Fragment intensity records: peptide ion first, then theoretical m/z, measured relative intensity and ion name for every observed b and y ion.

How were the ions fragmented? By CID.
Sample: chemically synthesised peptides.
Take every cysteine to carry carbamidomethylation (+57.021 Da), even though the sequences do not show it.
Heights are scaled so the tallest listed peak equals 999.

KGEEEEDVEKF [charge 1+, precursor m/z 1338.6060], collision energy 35
444.209 20 b4
573.251 40 b5
637.319 20 y5
702.294 140 b6
766.362 40 y6
817.321 480 b7
895.404 70 y7
916.389 480 b8
1024.447 70 y8
1045.432 749 b9
1153.490 50 y9
1173.527 999 b10
1210.511 310 y10

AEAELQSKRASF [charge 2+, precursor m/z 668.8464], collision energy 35
201.087 175 b2
272.124 150 b3
324.155 25 y3
348.195 12 y6(2+)
401.167 137 b4
412.225 100 y7(2+)
429.222 37 b8(2+)
468.767 225 y8(2+)
480.257 362 y4
507.272 162 b9(2+)
514.251 112 b5
533.288 150 y9(2+)
542.791 237 b10(2+)
568.807 999 y10(2+)
586.307 624 b11(2+)
608.352 175 y5
633.328 262 y11(2+)
642.309 250 b6
695.383 562 y6
729.341 50 b7
823.442 537 y7
857.436 37 b8
936.526 400 y8
1013.537 37 b9
1065.569 137 y9
1084.575 12 b10
1136.606 100 y10
1171.607 12 b11

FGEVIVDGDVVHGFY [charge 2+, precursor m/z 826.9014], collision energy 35
329.150 10 y2
334.140 130 b3
386.171 10 y3
433.208 220 b4
447.211 30 y8(2+)
504.725 20 y9(2+)
523.230 150 y4
546.292 270 b5
554.259 10 y10(2+)
610.801 30 y11(2+)
622.298 90 y5
634.320 50 b12(2+)
645.361 260 b6
660.335 40 y12(2+)
662.830 90 b13(2+)
721.367 130 y6
724.856 80 y13(2+)
736.364 579 b14(2+)
753.367 80 y14(2+)
760.388 320 b7
817.409 60 b8
836.394 70 y7
893.415 450 y8
932.436 100 b9
1008.442 729 y9
1031.504 100 b10
1107.510 999 y10
1130.573 90 b11
1220.595 539 y11
1267.632 80 b12
1319.663 90 y12
1324.653 30 b13
1471.722 20 b14

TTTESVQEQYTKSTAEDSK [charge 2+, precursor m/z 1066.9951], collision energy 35
349.172 45 y3
478.214 136 y4
549.251 227 y5
565.272 91 y10(2+)
619.293 136 b6
629.302 182 y11(2+)
650.299 182 y6
698.833 91 b12(2+)
737.331 454 y7
742.349 45 b13(2+)
747.352 91 b7
807.386 227 y14(2+)
850.902 318 y15(2+)
865.426 363 y8
876.395 182 b8
892.913 91 b16(2+)
915.424 272 y16(2+)
950.426 91 b17(2+)
965.947 45 y17(2+)
966.474 636 y9
993.942 136 b18(2+)
1004.453 590 b9
1129.537 636 y10
1167.516 45 b10
1257.596 454 y11
1268.564 136 b11
1386.638 681 y12
1396.659 182 b12
1483.691 91 b13
1514.697 545 y13
1584.739 272 b14
1613.765 91 y14
1655.776 182 b15
1700.797 227 y15
1784.818 182 b16
1899.845 999 b17
1986.877 91 b18

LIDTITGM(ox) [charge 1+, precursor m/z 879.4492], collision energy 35
324.122 220 y3
342.202 140 b3
437.206 220 y4
443.250 669 b4
538.254 999 y5
556.334 759 b5
653.281 290 y6
657.382 689 b6
714.403 420 b7
766.365 70 y7

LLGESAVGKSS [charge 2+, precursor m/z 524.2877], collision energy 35
193.082 90 y2
227.175 290 b2
274.656 10 y6(2+)
284.197 40 b3
321.177 50 y3
378.198 410 y4
411.204 20 y9(2+)
413.239 150 b4
428.250 40 b9(2+)
467.746 60 y10(2+)
471.766 240 b10(2+)
477.267 230 y5
500.271 50 b5
548.304 120 y6
571.309 110 b6
635.336 310 y7
670.377 280 b7
727.398 40 b8
764.378 50 y8
821.400 999 y9
855.493 310 b9
934.484 60 y10
942.525 70 b10